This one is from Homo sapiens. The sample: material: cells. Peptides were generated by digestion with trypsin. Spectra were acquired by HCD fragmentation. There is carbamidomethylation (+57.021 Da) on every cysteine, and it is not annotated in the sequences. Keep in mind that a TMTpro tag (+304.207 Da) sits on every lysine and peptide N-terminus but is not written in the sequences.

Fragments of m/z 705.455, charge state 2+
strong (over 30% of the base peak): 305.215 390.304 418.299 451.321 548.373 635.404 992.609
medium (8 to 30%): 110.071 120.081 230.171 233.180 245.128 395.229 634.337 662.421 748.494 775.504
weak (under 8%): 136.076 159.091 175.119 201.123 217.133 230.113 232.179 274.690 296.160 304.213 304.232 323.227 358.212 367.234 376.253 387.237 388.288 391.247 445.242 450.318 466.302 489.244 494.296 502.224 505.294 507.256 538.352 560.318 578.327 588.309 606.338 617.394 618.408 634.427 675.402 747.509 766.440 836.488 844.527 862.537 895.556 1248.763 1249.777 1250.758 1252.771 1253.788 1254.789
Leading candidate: IPFISPK (prob. 0.90); alternatively LPFISPK (prob. 0.05)
The I/L forms fit the peaks equally well.
PTMs: only the fixed ones | Monoisotopic mass: 1408.8939 Da | Explained intensity: 70% | Residues the ladder does not order: none
Peak annotations, taking the likeliest candidate: 120.081 -> imm F, 201.123 -> internal-IS, 217.133 -> internal-PF-CO, 245.128 -> internal-PF, 305.215 -> intact tag, 358.212 -> internal-PFI, 390.304 -> a1, 418.299 -> b1, 445.242 -> internal-PFIS, 451.321 -> y1, 548.373 -> y2, 617.394 -> y3-H2O, 634.427 -> a3, 635.404 -> y3, 662.421 -> b3, 747.509 -> a4, 748.494 -> y4, 775.504 -> b4, 844.527 -> b5-H2O, 862.537 -> b5, 895.556 -> y5, 992.609 -> y6